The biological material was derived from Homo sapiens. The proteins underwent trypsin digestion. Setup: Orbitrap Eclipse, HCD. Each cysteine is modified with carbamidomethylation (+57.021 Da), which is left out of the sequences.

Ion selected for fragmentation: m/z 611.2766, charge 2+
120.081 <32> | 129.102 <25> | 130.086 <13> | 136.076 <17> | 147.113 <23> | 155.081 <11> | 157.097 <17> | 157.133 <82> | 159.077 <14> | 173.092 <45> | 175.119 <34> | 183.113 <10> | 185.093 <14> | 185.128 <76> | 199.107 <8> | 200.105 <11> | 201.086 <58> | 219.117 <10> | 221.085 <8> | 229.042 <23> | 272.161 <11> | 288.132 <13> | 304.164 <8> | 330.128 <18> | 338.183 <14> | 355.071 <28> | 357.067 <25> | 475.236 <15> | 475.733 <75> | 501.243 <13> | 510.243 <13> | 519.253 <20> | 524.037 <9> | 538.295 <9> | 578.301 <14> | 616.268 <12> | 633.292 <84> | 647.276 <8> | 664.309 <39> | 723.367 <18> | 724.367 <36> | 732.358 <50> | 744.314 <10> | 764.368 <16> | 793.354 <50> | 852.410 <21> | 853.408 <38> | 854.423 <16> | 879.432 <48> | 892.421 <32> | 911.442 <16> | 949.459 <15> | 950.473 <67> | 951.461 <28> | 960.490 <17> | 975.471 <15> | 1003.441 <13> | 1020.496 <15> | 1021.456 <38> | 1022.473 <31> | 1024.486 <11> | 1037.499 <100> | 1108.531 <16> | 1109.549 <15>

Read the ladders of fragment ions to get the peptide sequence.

Charge 2+ and m/z 611.2766 put the neutral mass of the precursor at 1220.539 Da.

Starting from water plus a proton (19.018), the y series reads from the C-terminus:
y1 175.119: +156.101 = R
y2 338.183: +163.064 = Y
y3 501.243: +163.060 = Y
y4 664.309: +163.066 = Y
y5 793.354: +129.045 = E
y6 892.421: +99.067 = V
y7 1021.456: +129.035 = E
Difference between MH+ and the last y ion: 200.09 = perhaps A + E (order unknown)

Reading the b ions from the N-terminus, with a proton (1.007) as the start:
b2 201.086: +200.079 = perhaps A + E (order unknown)
b3 330.128: +129.042 = E

From these steps alone: <200.079>EVEYYYR.

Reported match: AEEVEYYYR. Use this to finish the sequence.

200.079: AE, 200.080 by calculation
Total: 1220.535 Da calculated, 1220.539 Da from the precursor.

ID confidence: 0.99
What each peak is: 136.076 -> Imm-Y, 173.092 -> a2, 175.119 -> y1, 201.086 -> b2, 330.128 -> b3, 338.183 -> y2, 501.243 -> y3, 647.276 -> y4-NH3, 664.309 -> y4, 793.354 -> y5, 892.421 -> y6, 1003.441 -> y7-H2O, 1021.456 -> y7
Likely also present: IASPEGQDYLK (2+, m/z 610.81): 147.113 -> y1, 185.128 -> b2, 272.161 -> b3, 723.367 -> y6, 852.410 -> y7, 949.459 -> y8